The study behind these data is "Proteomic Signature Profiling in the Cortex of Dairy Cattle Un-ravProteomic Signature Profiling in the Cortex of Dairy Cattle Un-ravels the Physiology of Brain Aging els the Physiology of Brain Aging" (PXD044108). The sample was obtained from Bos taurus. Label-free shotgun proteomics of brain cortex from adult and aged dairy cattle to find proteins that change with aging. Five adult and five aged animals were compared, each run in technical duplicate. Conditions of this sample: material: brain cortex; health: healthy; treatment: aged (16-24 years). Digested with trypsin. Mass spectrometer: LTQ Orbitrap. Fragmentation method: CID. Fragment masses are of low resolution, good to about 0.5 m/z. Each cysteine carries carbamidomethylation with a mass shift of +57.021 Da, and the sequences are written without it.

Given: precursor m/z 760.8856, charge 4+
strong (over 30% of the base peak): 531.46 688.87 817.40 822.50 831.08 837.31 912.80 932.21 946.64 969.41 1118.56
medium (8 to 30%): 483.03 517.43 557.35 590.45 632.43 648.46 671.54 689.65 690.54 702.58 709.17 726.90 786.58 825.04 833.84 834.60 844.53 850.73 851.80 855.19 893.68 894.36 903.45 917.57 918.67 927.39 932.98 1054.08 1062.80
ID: QVYMALPQGDKVQAMYIWIDGTGEGLR isolated at M+1 75%
Measured neutral mass: 3039.513 Da (M+1 peak)
Marked peaks: 969.41 -> y17++ or b17++, 531.46 -> y5+, 912.80 -> b16++, 831.08 -> b15++, 1118.56 -> b19++, 671.54 -> y7-H2O+, 786.58 -> b7-NH3+ or y8-H2O+, 917.57 -> y9+, 632.43 -> y6+